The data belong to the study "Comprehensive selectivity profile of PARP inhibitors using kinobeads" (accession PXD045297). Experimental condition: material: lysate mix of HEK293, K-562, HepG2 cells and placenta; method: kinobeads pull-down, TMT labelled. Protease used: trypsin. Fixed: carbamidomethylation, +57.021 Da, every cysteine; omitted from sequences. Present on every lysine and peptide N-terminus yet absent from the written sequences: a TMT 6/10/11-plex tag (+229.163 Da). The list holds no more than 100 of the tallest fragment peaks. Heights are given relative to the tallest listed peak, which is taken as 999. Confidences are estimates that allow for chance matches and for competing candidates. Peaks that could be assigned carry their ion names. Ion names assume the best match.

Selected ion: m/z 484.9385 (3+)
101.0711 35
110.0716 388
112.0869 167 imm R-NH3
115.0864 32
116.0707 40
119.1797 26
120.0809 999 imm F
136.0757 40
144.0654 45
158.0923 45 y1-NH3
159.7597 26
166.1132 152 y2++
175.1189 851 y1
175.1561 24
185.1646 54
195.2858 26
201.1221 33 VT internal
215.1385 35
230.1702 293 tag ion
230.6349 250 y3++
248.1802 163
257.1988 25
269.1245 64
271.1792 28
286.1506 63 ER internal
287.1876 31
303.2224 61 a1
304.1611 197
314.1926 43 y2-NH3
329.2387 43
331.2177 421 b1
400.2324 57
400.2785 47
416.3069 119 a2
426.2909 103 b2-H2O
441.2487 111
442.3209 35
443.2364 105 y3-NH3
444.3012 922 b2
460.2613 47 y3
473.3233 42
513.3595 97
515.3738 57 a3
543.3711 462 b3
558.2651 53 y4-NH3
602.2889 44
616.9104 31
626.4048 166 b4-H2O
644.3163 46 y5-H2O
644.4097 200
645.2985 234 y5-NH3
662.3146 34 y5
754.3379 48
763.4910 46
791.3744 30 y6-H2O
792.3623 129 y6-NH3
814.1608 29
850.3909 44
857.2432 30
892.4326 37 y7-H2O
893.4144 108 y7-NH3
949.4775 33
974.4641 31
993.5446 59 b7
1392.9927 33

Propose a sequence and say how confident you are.
#1 TLVTFSDERR, probability 0.99